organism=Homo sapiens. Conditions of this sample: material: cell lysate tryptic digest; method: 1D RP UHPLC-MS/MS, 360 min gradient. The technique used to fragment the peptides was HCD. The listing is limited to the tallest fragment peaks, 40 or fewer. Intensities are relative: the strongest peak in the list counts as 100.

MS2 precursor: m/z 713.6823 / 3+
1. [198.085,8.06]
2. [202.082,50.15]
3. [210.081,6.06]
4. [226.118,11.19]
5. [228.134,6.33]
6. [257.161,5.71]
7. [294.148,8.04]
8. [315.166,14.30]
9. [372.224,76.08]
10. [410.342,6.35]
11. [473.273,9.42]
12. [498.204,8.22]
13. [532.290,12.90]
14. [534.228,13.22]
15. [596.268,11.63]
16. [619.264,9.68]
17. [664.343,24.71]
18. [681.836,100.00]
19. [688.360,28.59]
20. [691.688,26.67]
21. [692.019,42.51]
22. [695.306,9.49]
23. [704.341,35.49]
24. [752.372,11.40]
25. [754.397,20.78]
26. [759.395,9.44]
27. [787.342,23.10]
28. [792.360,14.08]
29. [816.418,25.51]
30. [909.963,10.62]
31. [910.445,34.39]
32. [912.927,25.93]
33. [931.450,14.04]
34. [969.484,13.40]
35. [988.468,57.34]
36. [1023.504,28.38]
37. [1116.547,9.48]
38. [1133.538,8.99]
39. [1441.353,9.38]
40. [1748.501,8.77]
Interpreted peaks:
ion	m/z
y(3) +PQK	372.22
y(4) +T	473.27
y(6) +NT	688.36
y(7) +A	759.40
y(8) +G	816.42
y(9) +D	931.45
y(10) +G	988.47
y(11) +Q	1116.55
y(15)²⁺	792.36
y(17)²⁺ +LQ	912.93
y(18)²⁺ +I	969.48
b(2) +SN	202.08
b(3) +I	315.17
b(9)	1023.50
y(2)-H2O	257.16
y(4)-H2O²⁺	228.13
b(10)-H2O	1133.54
PQ internal	226.12
Suggested sequence: SNILQHC(cam)GLQGDGANTTPQK
Assignment confidence: 99%
Other candidates: nothing close
Error: +3.6 ppm